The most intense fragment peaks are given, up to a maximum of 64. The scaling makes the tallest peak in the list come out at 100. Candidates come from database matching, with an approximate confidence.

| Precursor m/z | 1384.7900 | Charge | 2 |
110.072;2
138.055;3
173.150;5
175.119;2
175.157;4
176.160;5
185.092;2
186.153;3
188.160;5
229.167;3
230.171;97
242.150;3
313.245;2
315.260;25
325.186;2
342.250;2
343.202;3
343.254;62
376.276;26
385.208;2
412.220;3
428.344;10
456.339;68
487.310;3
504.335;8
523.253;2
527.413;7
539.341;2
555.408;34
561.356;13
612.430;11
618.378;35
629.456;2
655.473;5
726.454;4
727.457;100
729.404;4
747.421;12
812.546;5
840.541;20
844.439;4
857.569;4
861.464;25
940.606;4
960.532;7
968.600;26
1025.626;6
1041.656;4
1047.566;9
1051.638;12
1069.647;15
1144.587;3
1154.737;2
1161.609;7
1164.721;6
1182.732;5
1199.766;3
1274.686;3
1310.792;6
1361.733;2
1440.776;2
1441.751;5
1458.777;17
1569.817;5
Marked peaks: 376.276 = y1 +K[TMT6plex] | 504.335 = y2 +Q | 561.356 = y3 +G | 618.378 = y4 +G | 747.421 = y5 +E | 861.464 = y6 +N | 960.532 = y7 +V | 1047.566 = y8 +S | 1161.609 = y9 +N | 1274.686 = y10 +L | 1361.733 = y11 +S | 1458.777 = y12 +P | 343.254 = b1 +[TMT6plex]-L | 456.339 = b2 +L | 555.408 = b3 +V | 612.430 = b4 +G | 727.457 = b5 +D | 840.541 = b6 +I | 968.600 = b7 +Q | 1069.647 = b8 +T | 1182.732 = b9 +I | 1310.792 = b10 +Q | 487.310 = y2-NH3 | 729.404 = y5-H2O | 844.439 = y6-NH3 | 1144.587 = y9-NH3 | 1440.776 = y12-H2O | 1441.751 = y12-NH3 | 1569.817 = y13-NH3 | 1051.638 = b8-H2O | 1164.721 = b9-H2O | 315.260 = a1 | 428.344 = a2 | 527.413 = a3 | 812.546 = a6 | 940.606 = a7 | 1041.656 = a8 | 1154.737 = a9 | 185.092 = PS internal | 242.150 = IQ internal | 385.208 = LVGD internal | 412.220 = PSLN internal | 230.171 = tag ion
Match: [TMT6plex]-LLVGDIQTIQPSLNSVNEGGQK[TMT6plex]
Match confidence: 99%
Mods: a TMT 6/10/11-plex tag on the N-terminus and a TMT 6/10/11-plex tag on K22
Chemical formula: C115[13C]8H208N30[15N]2O39
Error: +6.1 ppm
Explained intensity: 91%
Bond coverage: 21 of 21
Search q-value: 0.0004

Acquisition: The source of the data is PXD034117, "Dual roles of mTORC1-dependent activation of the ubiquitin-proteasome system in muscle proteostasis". Sampled organism(s): Mus musculus. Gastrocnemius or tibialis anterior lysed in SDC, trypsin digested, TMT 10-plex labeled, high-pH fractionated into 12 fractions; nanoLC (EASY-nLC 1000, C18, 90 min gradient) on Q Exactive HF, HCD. Sample conditions: material: skeletal muscle. Protease for the digest: trypsin. Spectrometer: Q Exactive HF.